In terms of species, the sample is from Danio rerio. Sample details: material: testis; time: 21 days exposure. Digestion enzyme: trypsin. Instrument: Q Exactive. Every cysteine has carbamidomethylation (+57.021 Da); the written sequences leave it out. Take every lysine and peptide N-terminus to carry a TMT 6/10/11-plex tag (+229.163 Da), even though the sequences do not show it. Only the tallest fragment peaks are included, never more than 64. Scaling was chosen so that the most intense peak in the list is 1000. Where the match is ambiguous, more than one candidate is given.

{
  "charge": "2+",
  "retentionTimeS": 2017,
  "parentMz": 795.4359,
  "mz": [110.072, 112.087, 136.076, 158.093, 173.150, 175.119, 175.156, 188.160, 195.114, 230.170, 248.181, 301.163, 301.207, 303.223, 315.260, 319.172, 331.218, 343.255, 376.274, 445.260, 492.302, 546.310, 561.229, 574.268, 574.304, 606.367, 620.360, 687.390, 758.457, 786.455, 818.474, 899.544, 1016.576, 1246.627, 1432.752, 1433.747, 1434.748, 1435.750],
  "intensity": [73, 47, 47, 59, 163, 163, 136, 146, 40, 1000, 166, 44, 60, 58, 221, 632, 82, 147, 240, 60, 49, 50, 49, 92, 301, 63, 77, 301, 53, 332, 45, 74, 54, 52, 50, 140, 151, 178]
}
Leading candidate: TNEIVILSGDGSR
Confidence in the match: 99%
Mods: only the fixed ones | Molecular formula: C64[13C]4H117N18[15N]O24 | Calculated mass: 1588.8623 Da | Precursor error: -3.2 ppm | Explained intensity: 59% | Backbone bonds with an ion: 8 of 12 | Protein match: Flotillin (flot2b, Q6PFT0) | Protein positions: 378-390 | Measured neutral mass: 1588.857 Da | Order not shown by the fragments: L7-D10, G11-S12
Annotation: 175.119 is y1, 319.172 is y3, 1016.576 is y10, 331.218 is b1, 445.260 is b2, 574.304 is b3, 687.390 is b4, 786.455 is b5, 899.544 is b6, 158.093 is y1-NH3, 301.163 is y3-H2O, 561.229 is y6-NH3, 303.223 is a1, 546.310 is a3, 758.457 is a5, 112.087 is R-NH3 immonium, 230.170 is cleaved tag